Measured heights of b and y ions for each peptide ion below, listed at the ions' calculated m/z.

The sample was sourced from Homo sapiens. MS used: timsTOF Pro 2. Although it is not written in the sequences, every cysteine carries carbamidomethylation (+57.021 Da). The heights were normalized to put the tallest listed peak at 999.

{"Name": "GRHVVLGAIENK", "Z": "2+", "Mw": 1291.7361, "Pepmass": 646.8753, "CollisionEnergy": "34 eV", "data": {"261.156": [520, "y2"], "351.189": [78, "b3"], "390.198": [634, "y3"], "450.257": [718, "b4"], "549.326": [431, "b5"], "574.320": [347, "y5"], "631.341": [532, "y6"], "662.410": [999, "b6"], "719.431": [365, "b7"], "744.425": [467, "y7"], "790.468": [544, "b8"], "843.493": [365, "y8"], "903.552": [383, "b9"], "942.562": [203, "y9"], "1032.595": [502, "b10"], "1079.621": [437, "y10"], "1146.638": [622, "b11"]}}

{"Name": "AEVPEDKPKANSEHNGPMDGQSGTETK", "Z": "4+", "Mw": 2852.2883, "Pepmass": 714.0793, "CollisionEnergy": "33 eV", "data": {"300.155": [757, "b3"], "311.656": [999, "y6 2+"], "622.304": [557, "y6"], "641.278": [533, "b6"], "661.288": [61, "y13 2+"], "729.818": [775, "y14 2+"], "750.363": [454, "y7"], "807.384": [575, "y8"], "837.855": [448, "y16 2+"], "852.403": [575, "b16 2+"], "894.876": [454, "y17 2+"], "922.411": [442, "y9"], "1042.969": [109, "y20 2+"], "1107.016": [587, "y21 2+"], "1150.505": [557, "y11"], "1277.577": [442, "y24 2+"], "1321.569": [321, "y13"]}}

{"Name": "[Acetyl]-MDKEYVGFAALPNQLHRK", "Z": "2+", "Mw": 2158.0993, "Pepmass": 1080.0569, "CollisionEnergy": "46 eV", "data": {"440.273": [519, "y3"], "892.511": [999, "y7"], "1005.595": [533, "y8"], "1267.603": [666, "b11"], "1351.759": [706, "y12"]}}

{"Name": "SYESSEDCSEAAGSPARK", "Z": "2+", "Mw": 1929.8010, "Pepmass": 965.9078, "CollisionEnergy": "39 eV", "data": {"615.357": [999, "y6"], "757.432": [452, "y8"], "973.506": [245, "y10"], "1133.537": [462, "y11"], "1316.458": [792, "b12"], "1680.713": [377, "y16"]}}

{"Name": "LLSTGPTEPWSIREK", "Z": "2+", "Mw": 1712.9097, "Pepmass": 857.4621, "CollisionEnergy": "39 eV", "data": {"227.175": [999, "b2"], "432.257": [991, "y3"], "915.505": [652, "y7"], "1044.547": [372, "y8"], "1242.648": [364, "y10"], "1487.749": [203, "y13"]}}

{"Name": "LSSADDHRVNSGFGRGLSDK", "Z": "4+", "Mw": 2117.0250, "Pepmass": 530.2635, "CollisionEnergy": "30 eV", "data": {"441.707": [871, "b8 2+"], "618.820": [742, "y12 2+"], "675.378": [999, "y6"], "696.871": [533, "y13 2+"], "732.400": [331, "y7"], "765.400": [506, "y14 2+"], "822.914": [810, "y15 2+"], "879.468": [601, "y8"], "880.427": [709, "y16 2+"], "915.946": [682, "y17 2+"], "959.462": [567, "y18 2+"], "1023.522": [716, "y10"], "1137.565": [344, "y11"]}}

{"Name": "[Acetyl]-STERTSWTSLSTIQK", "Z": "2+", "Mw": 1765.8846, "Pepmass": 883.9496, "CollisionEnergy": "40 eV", "data": {"489.303": [338, "y4"], "576.335": [999, "y5"], "617.289": [719, "b5"], "704.321": [467, "b6"], "877.499": [208, "y8"], "890.400": [395, "b7"], "991.448": [65, "b8"], "1078.480": [611, "b9"], "1191.564": [539, "b10"], "1492.728": [158, "b13"]}}

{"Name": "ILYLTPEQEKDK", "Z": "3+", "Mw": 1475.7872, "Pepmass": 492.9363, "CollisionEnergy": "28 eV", "data": {"227.175": [405, "b2"], "262.140": [295, "y2"], "390.235": [484, "y3"], "390.239": [528, "b3"], "437.219": [497, "y7 2+"], "487.743": [709, "y8 2+"], "519.277": [326, "y4"], "544.285": [357, "y9 2+"], "604.370": [229, "b5"], "608.335": [229, "b10 2+"], "625.817": [348, "y10 2+"], "647.336": [475, "y5"], "682.359": [924, "y11 2+"], "776.378": [145, "y6"], "873.431": [999, "y7"], "974.479": [365, "y8"], "1087.563": [462, "y9"], "1087.567": [216, "b9"]}}